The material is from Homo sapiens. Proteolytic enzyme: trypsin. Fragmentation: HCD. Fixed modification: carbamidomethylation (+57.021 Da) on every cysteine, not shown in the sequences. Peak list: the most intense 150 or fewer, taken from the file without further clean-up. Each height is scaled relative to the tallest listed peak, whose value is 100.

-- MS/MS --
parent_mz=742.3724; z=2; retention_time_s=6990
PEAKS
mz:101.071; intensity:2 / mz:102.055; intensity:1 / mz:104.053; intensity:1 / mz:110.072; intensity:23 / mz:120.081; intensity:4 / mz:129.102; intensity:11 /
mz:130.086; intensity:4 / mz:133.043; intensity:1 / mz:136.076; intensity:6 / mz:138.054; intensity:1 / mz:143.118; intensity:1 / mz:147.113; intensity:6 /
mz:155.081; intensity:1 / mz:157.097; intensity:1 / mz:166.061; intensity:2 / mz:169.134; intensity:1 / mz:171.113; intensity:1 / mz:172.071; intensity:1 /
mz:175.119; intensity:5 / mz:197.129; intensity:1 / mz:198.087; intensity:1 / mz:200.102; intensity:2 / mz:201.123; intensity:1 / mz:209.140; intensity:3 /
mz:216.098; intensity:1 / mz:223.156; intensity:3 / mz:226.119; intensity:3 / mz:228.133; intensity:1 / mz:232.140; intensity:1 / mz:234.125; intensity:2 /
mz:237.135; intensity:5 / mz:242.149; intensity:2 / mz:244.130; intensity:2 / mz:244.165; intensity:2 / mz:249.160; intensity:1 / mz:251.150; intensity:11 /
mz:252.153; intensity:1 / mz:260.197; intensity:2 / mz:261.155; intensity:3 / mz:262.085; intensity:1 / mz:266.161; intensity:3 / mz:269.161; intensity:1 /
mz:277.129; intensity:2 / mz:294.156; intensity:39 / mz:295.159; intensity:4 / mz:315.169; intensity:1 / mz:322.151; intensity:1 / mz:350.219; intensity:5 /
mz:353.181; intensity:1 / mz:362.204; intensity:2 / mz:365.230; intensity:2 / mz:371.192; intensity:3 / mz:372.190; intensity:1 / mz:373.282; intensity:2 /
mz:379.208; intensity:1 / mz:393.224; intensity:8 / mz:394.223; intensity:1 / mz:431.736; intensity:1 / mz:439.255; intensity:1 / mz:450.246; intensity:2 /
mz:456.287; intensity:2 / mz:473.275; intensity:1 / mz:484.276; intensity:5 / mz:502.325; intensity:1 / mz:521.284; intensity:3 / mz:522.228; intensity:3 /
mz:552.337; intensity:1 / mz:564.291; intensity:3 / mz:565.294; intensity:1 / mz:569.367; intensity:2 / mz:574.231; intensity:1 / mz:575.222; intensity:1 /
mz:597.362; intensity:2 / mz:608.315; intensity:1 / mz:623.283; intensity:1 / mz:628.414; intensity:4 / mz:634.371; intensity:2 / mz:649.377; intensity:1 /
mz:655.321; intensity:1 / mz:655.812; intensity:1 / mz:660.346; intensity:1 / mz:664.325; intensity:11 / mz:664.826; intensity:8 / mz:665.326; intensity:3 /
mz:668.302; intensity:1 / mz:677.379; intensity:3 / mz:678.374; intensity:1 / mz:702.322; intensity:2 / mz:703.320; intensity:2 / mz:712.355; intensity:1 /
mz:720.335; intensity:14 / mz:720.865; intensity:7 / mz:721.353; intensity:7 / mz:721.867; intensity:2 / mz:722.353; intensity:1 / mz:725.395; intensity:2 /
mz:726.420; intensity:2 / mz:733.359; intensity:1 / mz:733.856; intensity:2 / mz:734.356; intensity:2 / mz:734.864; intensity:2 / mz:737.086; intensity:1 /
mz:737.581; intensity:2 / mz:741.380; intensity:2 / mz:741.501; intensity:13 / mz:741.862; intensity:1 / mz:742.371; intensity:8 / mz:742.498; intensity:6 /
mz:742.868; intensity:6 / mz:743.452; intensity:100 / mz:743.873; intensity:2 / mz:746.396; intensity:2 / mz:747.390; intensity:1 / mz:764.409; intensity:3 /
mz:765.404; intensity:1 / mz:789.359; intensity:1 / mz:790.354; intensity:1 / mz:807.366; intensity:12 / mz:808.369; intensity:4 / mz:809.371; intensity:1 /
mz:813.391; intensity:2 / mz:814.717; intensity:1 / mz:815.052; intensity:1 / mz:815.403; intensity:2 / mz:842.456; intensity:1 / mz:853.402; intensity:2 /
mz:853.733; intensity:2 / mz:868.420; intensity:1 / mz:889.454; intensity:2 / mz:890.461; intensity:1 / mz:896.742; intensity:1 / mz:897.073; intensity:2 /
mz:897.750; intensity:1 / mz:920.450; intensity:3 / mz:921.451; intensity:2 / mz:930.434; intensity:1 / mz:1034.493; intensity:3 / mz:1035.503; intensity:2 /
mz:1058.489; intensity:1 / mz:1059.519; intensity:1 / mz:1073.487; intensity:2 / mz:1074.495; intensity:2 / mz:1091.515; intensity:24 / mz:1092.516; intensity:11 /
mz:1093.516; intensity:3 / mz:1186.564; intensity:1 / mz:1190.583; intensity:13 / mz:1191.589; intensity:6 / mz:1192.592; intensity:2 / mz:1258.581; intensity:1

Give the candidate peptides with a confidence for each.
* [Carbamyl]-LHVGNISPTCTNK	confident, 99%

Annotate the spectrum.
294.16 (b2+) | 1091.52 (y10+) | 110.07 (H immonium) | 720.34 (y6+) | 1190.58 (y11+) | 807.37 (y7+) | 664.33 (y12++) | 1092.52 (y10+ isotope) | 129.10 (a1+) | 393.22 (b3+) | 664.83 (y12++ isotope) | 742.37 (precursor++) | 1191.59 (y11+ isotope) | 147.11 (y1+) | 742.87 (precursor++ isotope) | 237.14 (internal HV) | 295.16 (b2+ isotope) | 808.37 (y7+ isotope) | 130.09 (y1-NH3+) | 564.29 (b5+) | 1093.52 (y10+ 2nd isotope) | 209.14 (internal HV-CO) | 261.16 (y2+) | 1034.49 (y9+) | 677.38 (b6+) | 920.45 (y8+) | 764.41 (b7+) | 266.16 (a2+) | 665.33 (y12++ 2nd isotope) | 522.23 (y4+) | 733.86 (precursor-NH3++) | 450.25 (b4+) | 362.20 (y3+) | 1192.59 (y11+ 2nd isotope) | 734.36 (precursor-NH3++ isotope) | 365.23 (a3+) | 1035.50 (y9+ isotope) | 746.40 (b7-H2O+) | 244.13 (y2-NH3+) | 921.45 (y8+ isotope) | 1074.50 (y10-NH3+) | 702.32 (y6-H2O+) | 198.09 (internal TN-H2O) | 565.29 (b5+ isotope) | 172.07 (internal GN) | 733.36 (precursor-H2O++) | 216.10 (internal TN) | 809.37 (y7+ 2nd isotope) | 133.04 (C(cam) immonium) | 201.12 (internal IS) | 655.32 (y12-H2O++) | 574.23 (internal PTCTN) | 660.35 (b6-NH3+) | 157.10 (b1+) | 649.38 (a6+) | 623.28 (y5+) | 655.81 (y12-NH3++) | 789.36 (y7-H2O+) | 315.17 (internal NIS) | 262.09 (internal TC) | 228.13 (internal NI) | 372.19 (internal GNIS)

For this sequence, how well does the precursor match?
The theoretical m/z is 742.3697, which gives an error of +3.6 ppm.

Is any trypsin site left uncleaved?
Missed sites: 0.

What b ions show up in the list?
b1, b2, b3, b4, b5, b6 and b7.

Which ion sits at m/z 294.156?
Ion b2+ is the peak at m/z 294.156: the first 2 residues (LH), charge 1+.